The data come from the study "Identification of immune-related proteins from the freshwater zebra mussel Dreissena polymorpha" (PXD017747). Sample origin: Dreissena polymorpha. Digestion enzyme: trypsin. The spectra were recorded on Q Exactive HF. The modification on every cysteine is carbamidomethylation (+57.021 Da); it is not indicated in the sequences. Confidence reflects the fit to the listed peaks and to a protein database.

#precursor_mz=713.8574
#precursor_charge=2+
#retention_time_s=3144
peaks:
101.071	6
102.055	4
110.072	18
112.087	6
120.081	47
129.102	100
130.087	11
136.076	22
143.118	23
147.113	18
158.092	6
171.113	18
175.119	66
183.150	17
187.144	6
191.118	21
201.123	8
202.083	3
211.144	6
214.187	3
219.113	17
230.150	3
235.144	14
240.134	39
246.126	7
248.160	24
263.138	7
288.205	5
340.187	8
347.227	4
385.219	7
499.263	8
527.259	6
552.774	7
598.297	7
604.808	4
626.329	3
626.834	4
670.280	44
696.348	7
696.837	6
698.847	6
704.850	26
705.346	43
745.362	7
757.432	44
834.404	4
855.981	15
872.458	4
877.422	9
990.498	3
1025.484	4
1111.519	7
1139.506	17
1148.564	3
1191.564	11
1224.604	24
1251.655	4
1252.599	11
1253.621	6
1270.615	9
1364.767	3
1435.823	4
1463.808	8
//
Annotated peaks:
101.071 → imm(Q)
112.087 → imm(R-NH3)
120.081 → imm(F)
158.092 → y(1)-NH3
175.119 → y(1)
191.118 → a(2)
202.083 → SN internal
219.113 → b(2)
288.205 → y(2)
385.219 → y(3)-NH3
499.263 → y(4)-NH3
552.774 → y(9)-NH3^2
604.808 → y(10)^2
670.280 → b(6)
704.850 → precursor-H2O^2
705.346 → precursor-NH3^2
757.432 → y(6)
877.422 → y(7)-NH3
990.498 → y(8)-NH3
1025.484 → b(9)
1111.519 → a(10)
1139.506 → b(10)
1191.564 → y(10)-NH3
1224.604 → a(11)
1252.599 → b(11)
Best hit: FASNIDLQNNIR and a sodium ion in place of a proton (+21.982 Da), position not fixed by the fragments, probability 30% or another sequence or form, probability 70%
Observed mass: 1425.700 Da